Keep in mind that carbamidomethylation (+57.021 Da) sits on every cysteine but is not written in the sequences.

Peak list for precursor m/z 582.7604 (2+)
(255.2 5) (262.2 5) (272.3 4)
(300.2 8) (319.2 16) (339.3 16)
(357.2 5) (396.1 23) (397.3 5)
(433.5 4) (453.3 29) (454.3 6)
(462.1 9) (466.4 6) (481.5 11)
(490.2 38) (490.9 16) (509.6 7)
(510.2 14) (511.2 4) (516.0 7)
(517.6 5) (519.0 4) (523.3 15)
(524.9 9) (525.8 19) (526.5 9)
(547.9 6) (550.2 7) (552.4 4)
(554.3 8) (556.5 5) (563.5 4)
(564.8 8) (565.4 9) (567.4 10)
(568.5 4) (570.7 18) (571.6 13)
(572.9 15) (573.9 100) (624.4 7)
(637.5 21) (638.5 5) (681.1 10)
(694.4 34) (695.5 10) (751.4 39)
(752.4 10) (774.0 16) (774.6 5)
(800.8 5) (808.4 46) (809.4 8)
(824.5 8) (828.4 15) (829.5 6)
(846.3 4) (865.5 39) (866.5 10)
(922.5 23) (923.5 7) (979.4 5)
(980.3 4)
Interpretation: GGAGGGGGGGGGFGSR, probability 0.99
Molecular formula: C45H69N19O18
Precursor error: -0.5 ppm
Share of listed intensity explained: 71%
Cleavages seen: 13 of 15
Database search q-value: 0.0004
Source protein: Glycine-rich protein 2 (OJ1020_C02.12, A0A0P0VE43)
Location: 80-95
Protein's organism: Oryza sativa
Order not shown by the fragments: S15-R16
Assignments:
ion	m/z
y2	262.2
b5	300.2
y3	319.2
b6-H2O	339.3
b6	357.2
b7-H2O	396.1
b7-H2O 13C	397.3
b8-H2O	453.3
b8-H2O 13C	454.3
y4	466.4
y13(2+)	490.2
b9-H2O	510.2
b9-H2O 13C	511.2
y5	523.3
y14(2+)	525.8
y15(2+)	554.3
precursor-H2O(2+)	573.9
b11-H2O	624.4
y7	637.5
y7 13C	638.5
y8	694.4
y8 13C	695.5
y9	751.4
y9 13C	752.4
y10	808.4
y10 13C	809.4
b13-H2O	828.4
b13-H2O 13C	829.5
b13	846.3
y11	865.5
y11 13C	866.5
y12	922.5
y12 13C	923.5

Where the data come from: Material from Oryza sativa was analysed. Sample details: material: undifferentiated cultured cells; extract: tryptic digest. The digest was prepared with trypsin. Spectra were acquired on LTQ Orbitrap. Low-resolution MS/MS; allow 0.5 m/z on fragment masses.